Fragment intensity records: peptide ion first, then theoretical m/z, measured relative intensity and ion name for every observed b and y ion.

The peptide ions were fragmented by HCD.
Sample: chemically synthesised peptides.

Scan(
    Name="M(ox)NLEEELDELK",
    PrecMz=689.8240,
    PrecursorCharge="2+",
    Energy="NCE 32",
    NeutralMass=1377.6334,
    peaks=[(147.113,23,"y1"),(260.197,32,"y2"),(262.086,100,"b2"),(375.170,60,"b3"),(389.239,19,"y3"),(504.266,29,"y4"),(617.350,27,"y5"),(633.255,2,"b5"),(746.393,31,"y6"),(762.297,3,"b6"),(875.436,61,"y7"),(990.408,1,"b8"),(1004.478,85,"y8"),(1117.562,40,"y9"),(1231.605,12,"y10")]
)

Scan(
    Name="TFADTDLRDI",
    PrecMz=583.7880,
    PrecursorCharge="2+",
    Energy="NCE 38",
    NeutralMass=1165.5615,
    peaks=[(132.102,5,"y1"),(247.129,2,"y2"),(249.123,45,"b2"),(320.160,3,"b3"),(403.230,24,"y3"),(435.187,2,"b4"),(516.314,100,"y4"),(631.341,10,"y5"),(732.389,36,"y6"),(847.416,34,"y7"),(918.453,85,"y8"),(1065.521,3,"y9")]
)

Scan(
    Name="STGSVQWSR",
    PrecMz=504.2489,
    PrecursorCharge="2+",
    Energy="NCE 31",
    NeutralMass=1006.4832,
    peaks=[(175.119,16,"y1"),(189.087,28,"b2"),(246.108,3,"b3"),(262.151,12,"y2"),(333.140,5,"b4"),(338.182,5,"y5²⁺"),(432.209,2,"b5"),(448.230,27,"y3"),(460.733,3,"y8²⁺"),(576.289,45,"y4"),(675.357,25,"y5"),(762.389,19,"y6"),(819.411,100,"y7"),(920.458,2,"y8")]
)

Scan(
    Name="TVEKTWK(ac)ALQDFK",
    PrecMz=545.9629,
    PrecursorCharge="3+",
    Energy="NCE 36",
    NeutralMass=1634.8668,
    peaks=[(147.113,37,"y1"),(201.123,42,"b2"),(294.181,100,"y2"),(330.166,2,"b3"),(409.208,33,"y3"),(458.250,24,"b7²⁺"),(537.267,35,"y4"),(539.290,4,"y8²⁺"),(559.309,9,"b5"),(614.340,2,"b10²⁺"),(650.351,46,"y5"),(653.861,17,"y10²⁺"),(718.383,13,"y11²⁺"),(721.388,96,"y6"),(745.388,7,"b6"),(767.917,4,"y12²⁺"),(891.493,54,"y7"),(986.531,4,"b8"),(1077.573,36,"y8"),(1178.620,45,"y9"),(1306.715,2,"y10")]
)

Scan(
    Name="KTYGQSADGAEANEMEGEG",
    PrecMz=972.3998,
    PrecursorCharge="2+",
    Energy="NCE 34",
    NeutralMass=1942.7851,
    peaks=[(205.082,12,"y2"),(230.150,9,"b2"),(262.103,23,"y3"),(391.146,26,"y4"),(393.213,12,"b3"),(450.235,5,"b4"),(454.709,6,"b9²⁺"),(490.228,8,"b10²⁺"),(522.186,20,"y5"),(554.749,32,"b11²⁺"),(578.293,32,"b5"),(590.267,23,"b12²⁺"),(647.289,21,"b13²⁺"),(665.325,17,"b6"),(711.810,100,"b14²⁺"),(736.362,29,"b7"),(851.389,52,"b8"),(908.411,17,"b9"),(979.448,50,"b10"),(1108.491,61,"b11"),(1179.528,45,"b12"),(1293.571,20,"b13"),(1422.613,15,"b14")]
)

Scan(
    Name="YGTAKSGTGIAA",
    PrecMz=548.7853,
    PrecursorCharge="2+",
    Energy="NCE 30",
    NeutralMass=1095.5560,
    peaks=[(161.092,100,"y2"),(221.092,16,"b2"),(274.176,2,"y3"),(322.140,7,"b3"),(388.219,4,"y9²⁺"),(393.177,4,"b4"),(412.201,6,"b9²⁺"),(468.743,7,"b10²⁺"),(504.261,4,"b11²⁺"),(521.272,7,"b5"),(576.299,2,"y7"),(608.304,3,"b6"),(665.325,2,"b7"),(704.394,7,"y8"),(766.373,5,"b8"),(775.431,8,"y9"),(823.394,84,"b9"),(876.479,10,"y10"),(933.500,9,"y11"),(936.479,62,"b10"),(1007.516,4,"b11")]
)